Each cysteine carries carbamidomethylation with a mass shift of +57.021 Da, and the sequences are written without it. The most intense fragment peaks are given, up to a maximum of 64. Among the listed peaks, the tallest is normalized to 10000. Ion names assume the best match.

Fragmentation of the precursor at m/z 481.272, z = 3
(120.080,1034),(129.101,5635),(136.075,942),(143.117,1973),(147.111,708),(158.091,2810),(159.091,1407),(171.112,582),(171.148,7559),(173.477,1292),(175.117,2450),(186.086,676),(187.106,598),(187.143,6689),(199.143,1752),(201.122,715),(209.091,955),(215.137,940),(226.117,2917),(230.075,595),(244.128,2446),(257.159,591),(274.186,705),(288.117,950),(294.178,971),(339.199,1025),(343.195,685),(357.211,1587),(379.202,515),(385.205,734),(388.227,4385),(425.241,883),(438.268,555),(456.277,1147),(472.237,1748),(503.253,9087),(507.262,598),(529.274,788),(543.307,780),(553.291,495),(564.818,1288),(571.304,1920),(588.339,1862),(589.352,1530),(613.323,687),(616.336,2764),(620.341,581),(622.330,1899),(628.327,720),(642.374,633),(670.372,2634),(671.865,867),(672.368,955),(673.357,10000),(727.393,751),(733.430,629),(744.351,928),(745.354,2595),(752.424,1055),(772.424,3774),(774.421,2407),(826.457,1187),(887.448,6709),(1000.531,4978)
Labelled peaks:
175.117  y1
274.186  y2
388.227  y3
503.253  y4
616.336  y5
673.357  y6
772.424  y7
887.448  y8
1000.531  y9
564.818  y10 2+
622.330  y11 2+
671.865  y12 2+
199.143  b2
670.372  b6
826.457  b8
158.091  y1-NH3
257.159  y2-NH3
613.323  y11-H2O 2+
171.148  a2
642.374  a6
143.117  GL-CO internal
171.112  GL internal
230.075  DN internal
244.128  DK internal
343.195  VDK internal
357.211  DKL internal
385.205  LDVG internal
456.277  VDKL internal
472.237  DKLD internal
672.368  y12 2+ isotope
ID: VVDKLDVGLDNVR
Reliability: confident, 99%
Elemental formula: C62H108N18O21
Intensity explained: 63%
Bonds covered: 12 of 12
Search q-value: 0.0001
Observed mass: 1440.794 Da
Residues the ladder does not order: none

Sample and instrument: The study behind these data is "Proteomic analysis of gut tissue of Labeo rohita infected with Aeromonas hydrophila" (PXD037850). The sample derives from Labeo rohita. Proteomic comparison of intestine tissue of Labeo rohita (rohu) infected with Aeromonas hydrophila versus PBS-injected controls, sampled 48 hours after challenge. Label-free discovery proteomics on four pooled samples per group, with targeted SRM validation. Enzymatic digestion was performed using trypsin. MS2 spectra: HCD, acquired on Orbitrap Fusion.